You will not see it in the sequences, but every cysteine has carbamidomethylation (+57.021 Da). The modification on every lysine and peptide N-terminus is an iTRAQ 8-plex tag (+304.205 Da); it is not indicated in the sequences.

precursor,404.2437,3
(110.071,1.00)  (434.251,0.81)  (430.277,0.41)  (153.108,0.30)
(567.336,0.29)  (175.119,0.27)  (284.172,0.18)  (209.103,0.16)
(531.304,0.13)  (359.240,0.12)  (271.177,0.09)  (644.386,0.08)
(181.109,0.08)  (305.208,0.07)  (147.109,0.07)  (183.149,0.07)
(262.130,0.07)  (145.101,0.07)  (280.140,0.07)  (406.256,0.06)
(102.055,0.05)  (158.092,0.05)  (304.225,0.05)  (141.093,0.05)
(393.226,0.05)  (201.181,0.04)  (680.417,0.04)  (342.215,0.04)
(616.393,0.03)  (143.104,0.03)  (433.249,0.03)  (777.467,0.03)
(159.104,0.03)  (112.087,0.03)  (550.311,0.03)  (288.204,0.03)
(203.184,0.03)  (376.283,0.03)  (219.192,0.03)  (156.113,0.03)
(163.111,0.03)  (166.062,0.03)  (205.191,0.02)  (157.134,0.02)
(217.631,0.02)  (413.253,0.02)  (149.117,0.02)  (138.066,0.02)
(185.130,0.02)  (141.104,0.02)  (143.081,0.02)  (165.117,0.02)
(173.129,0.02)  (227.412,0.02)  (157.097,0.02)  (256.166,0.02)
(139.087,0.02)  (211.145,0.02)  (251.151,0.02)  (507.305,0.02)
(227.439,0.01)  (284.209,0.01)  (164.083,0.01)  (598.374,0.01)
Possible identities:
  EPIHAALR (confidence 99%)
Mods: only the fixed ones
Precursor mass error: -3.6 ppm
Intensity explained: 78%
Backbone bonds with an ion: 7 of 7
Neutral mass: 1209.709 Da
Order not shown by the fragments: none
Peak labels: 175.119 is y1 +R, 288.204 is y2 +L, 359.240 is y3 +A, 430.277 is y4 +A, 567.336 is y5 +H, 284.172 is y5(2+), 680.417 is y6 +I, 777.467 is y7 +P, 434.251 is b1 +E, 531.304 is b2 +P, 644.386 is b3 +I, 158.092 is y1-NH3, 271.177 is y2-NH3, 342.215 is y3-NH3, 413.253 is y4-NH3, 550.311 is y5-NH3, 406.256 is a1, 616.393 is a3, 143.081 is int. AA, 157.134 is int. AL-CO, 181.109 is int. HA-CO, 183.149 is int. PI-CO, 185.130 is int. AL, 209.103 is int. HA, 211.145 is int. PI, 251.151 is int. IH, 256.166 is int. AAL, 280.140 is int. HAA, 393.226 is int. IHAA, 102.055 is E immonium, 110.071 is H immonium, 112.087 is R-NH3 immonium

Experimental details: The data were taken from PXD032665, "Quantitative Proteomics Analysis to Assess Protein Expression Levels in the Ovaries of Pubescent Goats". Source organism: Capra hircus. Sample details: strain: Anhui white goat; material: ovary; itraq mix: prepubertal and pubertal ovaries. Enzymatic digestion was performed using trypsin. Spectra from Q Exactive HF.